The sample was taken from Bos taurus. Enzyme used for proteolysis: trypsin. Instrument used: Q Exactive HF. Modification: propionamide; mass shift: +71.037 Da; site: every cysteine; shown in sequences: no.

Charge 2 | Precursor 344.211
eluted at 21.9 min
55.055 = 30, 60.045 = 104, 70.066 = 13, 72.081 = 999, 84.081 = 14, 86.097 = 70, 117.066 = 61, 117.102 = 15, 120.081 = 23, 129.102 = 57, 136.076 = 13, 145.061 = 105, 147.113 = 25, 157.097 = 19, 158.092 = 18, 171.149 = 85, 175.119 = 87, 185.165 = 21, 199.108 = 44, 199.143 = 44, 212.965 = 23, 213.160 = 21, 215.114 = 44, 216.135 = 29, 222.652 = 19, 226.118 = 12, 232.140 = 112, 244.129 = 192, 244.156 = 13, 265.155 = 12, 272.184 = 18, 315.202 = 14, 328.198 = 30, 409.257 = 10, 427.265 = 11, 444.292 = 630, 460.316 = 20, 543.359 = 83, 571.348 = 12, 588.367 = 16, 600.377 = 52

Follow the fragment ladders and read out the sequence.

Since the precursor at m/z 344.211 has charge 2+, its neutral mass is 686.407 Da.

y series, C-terminal residue first, counted from water plus a proton (19.018):
y1 175.119: +156.101 = R
y2 232.140: +57.021 = G
y4 444.292: +212.152 = perhaps L/I + V (order unknown)
y5 543.359: +99.067 = V
y6 600.377: +57.018 = G
Last y ion to MH+: 87.04 = S

b series, N-terminal residue first, counted from a proton (1.007):
b2 145.061: +144.054 = perhaps G + S (order unknown)
b3 244.129: +99.068 = V

These steps get as far as SGV<212.152>GR, leaving the gaps open.

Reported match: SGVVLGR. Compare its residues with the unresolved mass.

212.152: VL, 212.152 by calculation
Total: 686.408 Da calculated, 686.407 Da from the precursor.

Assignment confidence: 0.98
Ion assignments: 60.045 a1; 72.081 Imm-V; 86.097 Imm-L/I; 117.066 a2; 129.102 internal GV-CO; 145.061 b2; 157.097 internal GV; 158.092 y1-NH3; 171.149 internal VV-CO; 175.119 y1; 185.165 internal VL-CO; 199.143 internal VV; 213.160 internal VL; 215.114 y2-NH3; 216.135 a3; 222.652 y4 2+; 226.118 b3-H2O; 232.140 y2; 244.129 b3; 272.184 y5 2+; 328.198 y3-NH3; 427.265 y4-NH3; 444.292 y4; 543.359 y5; 600.377 y6